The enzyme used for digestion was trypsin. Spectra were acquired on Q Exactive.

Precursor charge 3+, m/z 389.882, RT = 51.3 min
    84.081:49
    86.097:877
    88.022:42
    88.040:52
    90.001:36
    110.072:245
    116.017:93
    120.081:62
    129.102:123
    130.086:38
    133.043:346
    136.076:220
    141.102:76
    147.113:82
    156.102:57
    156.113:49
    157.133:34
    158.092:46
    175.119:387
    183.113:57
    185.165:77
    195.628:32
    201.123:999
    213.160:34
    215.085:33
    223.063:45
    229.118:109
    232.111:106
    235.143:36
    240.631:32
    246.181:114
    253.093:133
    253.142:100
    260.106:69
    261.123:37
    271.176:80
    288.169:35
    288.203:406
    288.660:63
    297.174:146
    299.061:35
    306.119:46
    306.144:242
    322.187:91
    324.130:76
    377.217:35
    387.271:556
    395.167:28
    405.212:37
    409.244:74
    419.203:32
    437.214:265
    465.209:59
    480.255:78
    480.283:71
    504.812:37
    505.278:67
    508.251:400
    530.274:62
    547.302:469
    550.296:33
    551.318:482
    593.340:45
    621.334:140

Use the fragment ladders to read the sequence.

Converting the precursor at m/z 389.882 (3+) to neutral mass gives 1166.624 Da.

The y series is read from the C-terminus and starts from water plus a proton (19.018):
y1 175.119: +156.101 = R
y2 288.203: +113.084 = L/I
y3 387.271: +99.068 = V
y4 547.302: +160.031 = C(+57.02)
Intact peptide (MH+) less the final y ion: 620.33 = residues not identified by this step

Here is the b series, read from the N-terminus and starting from a proton (1.007):
b ion 322.187: +321.180 = residues not identified by this step
b ion 437.214: +115.027 = D
b ion 508.251: +71.037 = A
b ion 621.334: +113.083 = L/I

Result: <gap 321.180>DALC(cam)VLR, incomplete where a mass is shown. L stands for leucine or isoleucine, which have the same mass.

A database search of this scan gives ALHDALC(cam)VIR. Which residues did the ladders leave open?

Gap 321.180 -> ALH (321.180)
Peptide mass: 1166.623 Da (calculated).

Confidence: 0.99
Peak identities: L/I immonium (86.097), D immonium (88.040), H immonium (110.072), C(cam) immonium (133.043), a2 (157.133), y1-NH3 (158.092), y1 (175.119), internal VI-CO (185.165), internal VI (213.160), internal C(cam)V-CO (232.111), internal HD (253.093), internal C(cam)V (260.106), y2-NH3 (271.176), y2 (288.203), b3 (322.187), internal HDA (324.130), y3 (387.271), b4-H2O (419.203), b4 (437.214), a5 (480.255), b5 (508.251), y4-NH3 (530.274), y4 (547.302), a6 (593.340), b6 (621.334)